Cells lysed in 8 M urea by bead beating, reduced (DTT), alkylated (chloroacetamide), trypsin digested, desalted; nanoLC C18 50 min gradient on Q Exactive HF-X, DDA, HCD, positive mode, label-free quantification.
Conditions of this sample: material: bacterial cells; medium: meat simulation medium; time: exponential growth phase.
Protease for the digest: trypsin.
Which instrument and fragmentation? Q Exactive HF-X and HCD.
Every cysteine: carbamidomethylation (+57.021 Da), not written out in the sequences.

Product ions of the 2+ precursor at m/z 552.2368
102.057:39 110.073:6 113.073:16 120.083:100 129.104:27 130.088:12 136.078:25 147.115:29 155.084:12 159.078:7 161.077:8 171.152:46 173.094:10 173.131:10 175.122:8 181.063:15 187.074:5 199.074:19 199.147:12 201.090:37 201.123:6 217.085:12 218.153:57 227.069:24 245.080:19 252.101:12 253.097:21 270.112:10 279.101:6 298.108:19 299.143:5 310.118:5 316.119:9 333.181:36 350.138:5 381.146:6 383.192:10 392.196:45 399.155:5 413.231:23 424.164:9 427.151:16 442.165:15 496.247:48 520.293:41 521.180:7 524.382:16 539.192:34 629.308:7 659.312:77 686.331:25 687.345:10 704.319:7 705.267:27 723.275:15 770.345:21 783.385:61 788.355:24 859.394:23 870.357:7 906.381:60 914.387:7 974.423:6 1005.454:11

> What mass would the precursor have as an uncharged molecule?
1102.459 Da, obtained as 2 × (m/z − 1.00728).

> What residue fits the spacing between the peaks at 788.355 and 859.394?
The observed gap, 71.039, agrees with the residue mass of alanine (A), 71.037.

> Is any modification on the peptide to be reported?
Nope.

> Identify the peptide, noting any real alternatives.
EDAEYYDAK
ID confidence: very strong

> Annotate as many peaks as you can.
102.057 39 a1
110.073 6 ?
113.073 16 ?
120.083 100 ?
129.104 27 y1-H2O
130.088 12 y1-NH3
136.078 25 imm. Y
147.115 29 y1
155.084 12 ?
159.078 7 ?
161.077 8 ?
171.152 46 ?
173.094 10 ?
173.131 10 ?
175.122 8 ?
181.063 15 ?
187.074 5 ?
199.074 19 ?
199.147 12 ?
201.090 37 ?
201.123 6 y2-NH3
217.085 12 a2
218.153 57 y2
227.069 24 b2-H2O
245.080 19 b2
252.101 12 ?
253.097 21 ?
270.112 10 ?
279.101 6 ?
298.108 19 b3-H2O
299.143 5 ?
310.118 5 ?
316.119 9 b3
333.181 36 y3
350.138 5 int(YDA)
381.146 6 ?
383.192 10 ?
392.196 45 ?
399.155 5 ?
413.231 23 ?
424.164 9 ?
427.151 16 b4-H2O
442.165 15 int(YYD)
496.247 48 y4
520.293 41 ?
521.180 7 ?
524.382 16 ?
539.192 34 ?
629.308 7 ?
659.312 77 y5
686.331 25 ?
687.345 10 ?
704.319 7 ?
705.267 27 ?
723.275 15 ?
770.345 21 y6-H2O
783.385 61 ?
788.355 24 y6
859.394 23 y7
870.357 7 ?
906.381 60 ?
914.387 7 ?
974.423 6 y8
1005.454 11 ?

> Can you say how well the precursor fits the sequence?
The calculated m/z equals 552.2300; accordingly, the error equals +12.3 ppm.

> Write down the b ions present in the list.
b2 and b3.